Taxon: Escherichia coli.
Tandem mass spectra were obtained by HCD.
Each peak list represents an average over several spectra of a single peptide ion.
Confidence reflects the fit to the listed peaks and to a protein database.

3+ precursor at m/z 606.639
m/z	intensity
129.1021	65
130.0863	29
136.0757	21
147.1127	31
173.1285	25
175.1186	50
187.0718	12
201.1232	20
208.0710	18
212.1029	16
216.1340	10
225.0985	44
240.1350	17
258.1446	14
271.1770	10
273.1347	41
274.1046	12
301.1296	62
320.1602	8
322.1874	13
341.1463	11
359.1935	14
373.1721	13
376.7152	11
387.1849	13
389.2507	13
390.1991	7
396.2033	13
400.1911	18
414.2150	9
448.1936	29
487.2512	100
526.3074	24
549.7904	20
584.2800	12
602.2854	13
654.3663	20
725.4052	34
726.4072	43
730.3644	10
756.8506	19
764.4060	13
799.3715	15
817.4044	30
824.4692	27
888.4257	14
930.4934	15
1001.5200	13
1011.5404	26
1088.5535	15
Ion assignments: y1-H2O at 129.1021; y1-NH3 at 130.0863; imm. Y at 136.0757; y1 at 147.1127; int(LS-CO) at 173.1285; int(LS) at 201.1232; int(PN) at 212.1029; int(SK) at 216.1340; y2-H2O at 258.1446; a2 at 273.1347; b2 at 301.1296; int(PNE) at 341.1463; int(SALS) at 359.1935; y3-NH3 at 373.1721; y3 at 390.1991; b3-H2O at 396.2033; b7-H2O++ at 400.1911; b3 at 414.2150; y4 at 487.2512; b5-H2O at 584.2800; b5 at 602.2854; b6 at 730.3644; b7-H2O at 799.3715; b7 at 817.4044; b8 at 888.4257; y8 at 930.4934; b9 at 1001.5200; b10 at 1088.5535
Putative peptide: HYLSTQSALSKDPNEK
ID confidence: 99%
Modified residues: none
Calculated monoisotopic mass: 1816.8955 Da
Explained intensity: 58%